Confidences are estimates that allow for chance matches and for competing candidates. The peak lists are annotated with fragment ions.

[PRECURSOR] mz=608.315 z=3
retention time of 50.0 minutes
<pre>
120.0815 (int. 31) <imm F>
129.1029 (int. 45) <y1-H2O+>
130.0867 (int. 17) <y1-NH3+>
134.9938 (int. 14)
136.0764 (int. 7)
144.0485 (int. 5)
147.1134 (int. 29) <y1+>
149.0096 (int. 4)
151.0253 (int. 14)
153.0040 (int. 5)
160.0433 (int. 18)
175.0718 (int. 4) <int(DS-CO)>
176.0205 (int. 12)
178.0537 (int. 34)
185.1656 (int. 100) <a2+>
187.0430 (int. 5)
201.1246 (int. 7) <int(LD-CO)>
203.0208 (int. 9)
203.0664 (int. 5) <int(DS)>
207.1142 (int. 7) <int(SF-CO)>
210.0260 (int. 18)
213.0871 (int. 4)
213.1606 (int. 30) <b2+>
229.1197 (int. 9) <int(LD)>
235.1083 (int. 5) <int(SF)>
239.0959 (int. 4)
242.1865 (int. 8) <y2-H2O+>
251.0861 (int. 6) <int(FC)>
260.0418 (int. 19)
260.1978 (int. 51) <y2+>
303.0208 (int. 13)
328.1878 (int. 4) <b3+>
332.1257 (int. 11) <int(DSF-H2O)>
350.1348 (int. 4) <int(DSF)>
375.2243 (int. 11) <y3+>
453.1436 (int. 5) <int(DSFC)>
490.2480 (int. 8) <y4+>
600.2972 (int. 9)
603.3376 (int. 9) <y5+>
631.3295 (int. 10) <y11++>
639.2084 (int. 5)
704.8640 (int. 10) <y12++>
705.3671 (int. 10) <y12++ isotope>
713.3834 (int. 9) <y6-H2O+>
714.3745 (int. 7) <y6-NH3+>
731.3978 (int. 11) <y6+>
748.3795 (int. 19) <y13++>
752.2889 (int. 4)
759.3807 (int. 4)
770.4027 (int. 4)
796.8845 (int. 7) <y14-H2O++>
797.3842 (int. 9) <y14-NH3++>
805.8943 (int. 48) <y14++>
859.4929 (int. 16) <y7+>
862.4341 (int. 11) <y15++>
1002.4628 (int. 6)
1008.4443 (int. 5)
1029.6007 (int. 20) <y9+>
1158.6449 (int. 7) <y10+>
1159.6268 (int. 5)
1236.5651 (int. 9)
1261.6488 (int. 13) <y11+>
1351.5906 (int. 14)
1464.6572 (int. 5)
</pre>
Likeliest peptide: VLDSFCEGLKQLDDLK
Assignment confidence: very strong, 99%
Molecular formula: C80H131N19O27S
Bonds covered: 14 of 15
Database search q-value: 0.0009
Precursor neutral mass: 1821.923 Da

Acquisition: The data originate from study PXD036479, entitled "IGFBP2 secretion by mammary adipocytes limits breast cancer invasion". Biological source: Homo sapiens. Sample conditions: material: conditioned medium; extract: GFP-trap immunoprecipitation after DTBP cross-linking. Enzymatic digestion was performed using trypsin. MS2 spectra: HCD, acquired on Q Exactive HF.